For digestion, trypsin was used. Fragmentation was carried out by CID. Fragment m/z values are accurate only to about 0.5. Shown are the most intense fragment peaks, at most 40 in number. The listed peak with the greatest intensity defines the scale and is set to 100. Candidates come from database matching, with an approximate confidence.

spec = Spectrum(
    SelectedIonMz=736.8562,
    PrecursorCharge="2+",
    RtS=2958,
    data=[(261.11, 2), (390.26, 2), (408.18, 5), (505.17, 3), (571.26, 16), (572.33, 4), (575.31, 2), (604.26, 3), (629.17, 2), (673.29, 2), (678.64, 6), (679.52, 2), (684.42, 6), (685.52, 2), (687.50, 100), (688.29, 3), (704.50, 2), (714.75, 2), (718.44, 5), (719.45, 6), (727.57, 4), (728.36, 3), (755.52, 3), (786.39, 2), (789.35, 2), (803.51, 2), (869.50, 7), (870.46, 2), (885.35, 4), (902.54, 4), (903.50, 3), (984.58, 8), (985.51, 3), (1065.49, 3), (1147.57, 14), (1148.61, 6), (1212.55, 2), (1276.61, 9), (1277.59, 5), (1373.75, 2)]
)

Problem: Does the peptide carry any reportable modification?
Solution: No.

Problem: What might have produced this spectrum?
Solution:
1. VPEYDNAIYFNK, probability 99%

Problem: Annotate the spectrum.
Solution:
261.11 → y2
408.18 → y3
571.26 → y4
684.42 → y5
755.52 → y6
869.50 → y7
984.58 → y8
1147.57 → y9
1276.61 → y10
687.50 → y11(2+)
604.26 → b5
718.44 → b6
789.35 → b7
902.54 → b8
1065.49 → b9
1212.55 → b10
390.26 → y3-H2O
885.35 → b8-NH3
572.33 → y4 13C
685.52 → y5 13C
870.46 → y7 13C
903.50 → b8 13C
985.51 → y8 13C
1148.61 → y9 13C
1277.59 → y10 13C

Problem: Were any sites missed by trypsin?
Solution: Zero missed sites.